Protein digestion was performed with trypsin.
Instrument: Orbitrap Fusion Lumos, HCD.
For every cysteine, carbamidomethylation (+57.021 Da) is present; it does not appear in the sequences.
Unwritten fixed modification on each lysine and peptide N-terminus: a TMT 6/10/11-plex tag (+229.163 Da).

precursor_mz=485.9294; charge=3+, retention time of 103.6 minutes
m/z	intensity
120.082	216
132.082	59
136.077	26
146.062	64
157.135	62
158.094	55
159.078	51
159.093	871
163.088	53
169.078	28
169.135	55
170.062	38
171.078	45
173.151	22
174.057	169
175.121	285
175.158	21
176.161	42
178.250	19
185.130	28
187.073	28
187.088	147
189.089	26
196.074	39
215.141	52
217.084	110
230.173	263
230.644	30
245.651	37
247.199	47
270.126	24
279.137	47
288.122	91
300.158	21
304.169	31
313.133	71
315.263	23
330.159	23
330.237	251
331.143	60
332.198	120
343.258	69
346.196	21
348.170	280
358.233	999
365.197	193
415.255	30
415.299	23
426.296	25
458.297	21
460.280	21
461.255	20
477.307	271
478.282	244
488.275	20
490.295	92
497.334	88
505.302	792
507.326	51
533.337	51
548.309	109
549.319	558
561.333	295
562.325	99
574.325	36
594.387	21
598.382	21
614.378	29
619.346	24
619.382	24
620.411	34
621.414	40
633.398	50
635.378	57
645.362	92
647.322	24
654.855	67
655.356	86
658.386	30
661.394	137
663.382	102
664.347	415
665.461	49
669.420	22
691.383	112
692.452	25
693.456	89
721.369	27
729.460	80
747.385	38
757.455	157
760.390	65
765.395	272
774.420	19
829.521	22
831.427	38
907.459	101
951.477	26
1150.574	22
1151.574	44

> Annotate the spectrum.
120.082 immonium F, 157.135 internal-AI-CO, 158.094 y1-NH3, 159.078 internal-DA-CO, 159.093 immonium W, 175.121 y1, 185.130 internal-AI, 187.073 internal-DA, 189.089 internal-TD-CO, 217.084 internal-TD, 230.173 whole tag, 288.122 internal-TDA, 300.158 internal-DAI, 304.169 internal-IW(kyn), 330.237 a1, 348.170 y2-NH3, 358.233 b1, 365.197 y2, 461.255 y3-NH3, 477.307 a2, 478.282 y3, 488.275 b2-NH3, 505.302 b2, 549.319 y4, 647.322 y5-NH3, 663.382 a3, 664.347 y5, 691.383 b3, 747.385 y6-H2O, 765.395 y6, 774.420 b4-H2O, 907.459 b5, 951.477 y7

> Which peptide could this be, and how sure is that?
QFWTDAIW(kyn)R
Probability correct: 0.90